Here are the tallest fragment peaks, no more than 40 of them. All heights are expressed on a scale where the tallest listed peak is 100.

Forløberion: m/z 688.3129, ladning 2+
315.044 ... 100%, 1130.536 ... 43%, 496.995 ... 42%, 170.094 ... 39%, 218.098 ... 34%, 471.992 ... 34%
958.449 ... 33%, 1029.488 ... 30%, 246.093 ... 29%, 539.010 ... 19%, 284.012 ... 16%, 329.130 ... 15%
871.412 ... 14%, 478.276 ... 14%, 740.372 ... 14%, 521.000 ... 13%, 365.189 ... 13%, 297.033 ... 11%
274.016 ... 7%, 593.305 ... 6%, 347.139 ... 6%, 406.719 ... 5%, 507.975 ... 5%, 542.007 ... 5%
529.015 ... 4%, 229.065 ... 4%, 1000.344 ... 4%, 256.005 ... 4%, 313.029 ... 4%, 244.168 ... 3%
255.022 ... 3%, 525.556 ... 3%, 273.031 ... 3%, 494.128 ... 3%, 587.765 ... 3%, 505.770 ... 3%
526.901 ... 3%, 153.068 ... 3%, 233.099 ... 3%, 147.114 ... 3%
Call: NMTASMFDLSMK, secure
Mods: none; Chemical formula: C57H94N14O19S3; Calculated monoisotopic mass: 1374.5982 Da; Explained intensity: 43%; Bonds covered: 9 of 11; Order not fixed by the main ion series: N1-M2, S10-M11
Peak labels:
m/z 147.114: y1+
m/z 218.098: a2+
m/z 229.065: b2-NH3+
m/z 233.099: int MT
m/z 246.093: b2+
m/z 329.130: b3-H2O+
m/z 347.139: b3+
m/z 365.189: y3+
m/z 478.276: y4+
m/z 593.305: y5+
m/z 740.372: y6+
m/z 871.412: y7+
m/z 958.449: y8+
m/z 1029.488: y9+
m/z 1130.536: y10+

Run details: The biological source of the sample is Homo sapiens. The experiment used HCD for fragmentation.